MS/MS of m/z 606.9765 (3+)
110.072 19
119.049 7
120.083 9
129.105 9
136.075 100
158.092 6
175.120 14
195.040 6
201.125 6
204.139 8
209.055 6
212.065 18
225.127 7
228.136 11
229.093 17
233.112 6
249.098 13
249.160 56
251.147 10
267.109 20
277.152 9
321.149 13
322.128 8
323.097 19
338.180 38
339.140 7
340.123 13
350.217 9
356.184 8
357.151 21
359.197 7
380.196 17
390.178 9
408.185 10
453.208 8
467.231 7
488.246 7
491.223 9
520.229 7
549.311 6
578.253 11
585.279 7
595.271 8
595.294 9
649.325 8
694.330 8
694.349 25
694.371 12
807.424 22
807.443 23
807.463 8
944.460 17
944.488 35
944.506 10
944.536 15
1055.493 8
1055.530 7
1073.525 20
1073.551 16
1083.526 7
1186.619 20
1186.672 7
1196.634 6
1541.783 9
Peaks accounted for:
Imm-Y: 136.075
a2: 249.160
y2: 338.180
y7: 944.488
y5: 694.349
y6: 807.443
internal NNQ: 357.151
y9: 1186.619
y8: 1073.525
internal EH: 267.109
Imm-H: 110.072
internal NN: 229.093
y1: 175.120
y2-NH3: 321.149
internal EH-H2O: 249.098
internal IN: 228.136
y4-NH3: 578.253
b2: 277.152
y4: 595.294
internal HLV: 350.217
y10-NH3 2+: 649.325
y3: 467.231
y8-H2O: 1055.530
y1-NH3: 158.092
ID: YINNQLEHLVQEYR
Certainty: 0.99
Mods: none; Calculated mass: 1817.9060 Da; Precursor mass error: +0.9 ppm; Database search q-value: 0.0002; Protein match: Intraflagellar transport protein 57 homolog (Ift57, Q8BXG3); Residues: 306-319; Residues the ladder does not order: Y1-I2, N3-Q5

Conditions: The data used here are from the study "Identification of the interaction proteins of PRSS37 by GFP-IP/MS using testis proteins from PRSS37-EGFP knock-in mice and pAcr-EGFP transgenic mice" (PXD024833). The sample under study is from Mus musculus. The sample: material: testis; genotype: PRSS37-EGFP knock-in heterozygous; extract: anti-GFP immunoprecipitation. The digesting enzyme was trypsin. Spectrometer: TripleTOF 5600.